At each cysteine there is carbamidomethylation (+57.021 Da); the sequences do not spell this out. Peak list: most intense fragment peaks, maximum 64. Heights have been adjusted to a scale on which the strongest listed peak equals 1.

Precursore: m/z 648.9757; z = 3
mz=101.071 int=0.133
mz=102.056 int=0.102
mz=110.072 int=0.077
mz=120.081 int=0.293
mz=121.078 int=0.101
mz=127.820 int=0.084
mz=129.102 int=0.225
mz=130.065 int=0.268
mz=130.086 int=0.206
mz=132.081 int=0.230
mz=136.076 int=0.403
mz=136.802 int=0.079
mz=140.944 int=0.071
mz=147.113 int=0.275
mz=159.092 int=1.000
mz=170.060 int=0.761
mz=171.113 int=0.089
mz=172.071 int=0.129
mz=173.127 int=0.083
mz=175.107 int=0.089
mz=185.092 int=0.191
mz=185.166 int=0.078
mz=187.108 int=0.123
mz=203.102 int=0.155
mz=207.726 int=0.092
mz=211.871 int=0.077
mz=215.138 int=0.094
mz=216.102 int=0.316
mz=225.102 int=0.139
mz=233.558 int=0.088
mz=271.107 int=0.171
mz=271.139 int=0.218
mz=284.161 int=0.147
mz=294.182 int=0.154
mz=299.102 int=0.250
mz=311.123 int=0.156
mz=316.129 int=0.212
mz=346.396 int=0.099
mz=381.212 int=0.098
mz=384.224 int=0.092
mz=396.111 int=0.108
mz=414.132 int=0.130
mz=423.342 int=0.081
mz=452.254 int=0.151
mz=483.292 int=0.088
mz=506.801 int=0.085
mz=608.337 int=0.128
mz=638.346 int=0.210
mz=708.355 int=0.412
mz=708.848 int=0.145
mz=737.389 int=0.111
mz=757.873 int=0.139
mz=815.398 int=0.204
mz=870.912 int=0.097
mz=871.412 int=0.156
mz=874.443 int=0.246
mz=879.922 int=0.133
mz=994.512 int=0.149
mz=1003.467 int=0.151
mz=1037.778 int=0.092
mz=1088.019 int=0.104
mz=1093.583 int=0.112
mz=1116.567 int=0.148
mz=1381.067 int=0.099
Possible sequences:
1. WEDVGNQLEHEGVASFK: 99%
Monoisotopic mass: 1943.9014 Da | Explained intensity: 46% | Bonds covered: 13 of 16 | Order not shown by the fragments: G5-Q7, G12-V13
Fragment matches: immonium Q (101.071), immonium E (102.056), immonium H (110.072), immonium F (120.081), y1-H2O (129.102), y1-NH3 (130.086), y1 (147.113), immonium W (159.092), int VGN (271.139), y2 (294.182), b2 (316.129), y3 (381.212), y4 (452.254), y6 (608.337), y13^2 (708.355), y7 (737.389), y14^2 (757.873), y15^2 (815.398), y16-H2O^2 (870.912), y16-NH3^2 (871.412), y8 (874.443), y16^2 (879.922), y9 (1003.467), y10 (1116.567)

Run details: The origin of the sample is Physcomitrium patens. The study asks how loss of the plastid/mitochondrial glutathione reductase GR1 affects the moss proteome and redox balance. Wild-type background (redox sensor line) and gr1 knockout protonema were metabolically labelled with 15N and mixed, under low light or after 1 h of high light, with one label swap per light condition. Experimental condition: material: protonema; treatment: low light; mixed genotypes: wild type background (plastid roGFP2 sensor line) and gr1 knockout. The digesting enzyme was trypsin. Mass spectrometer: Q Exactive. Fragmentation method: HCD.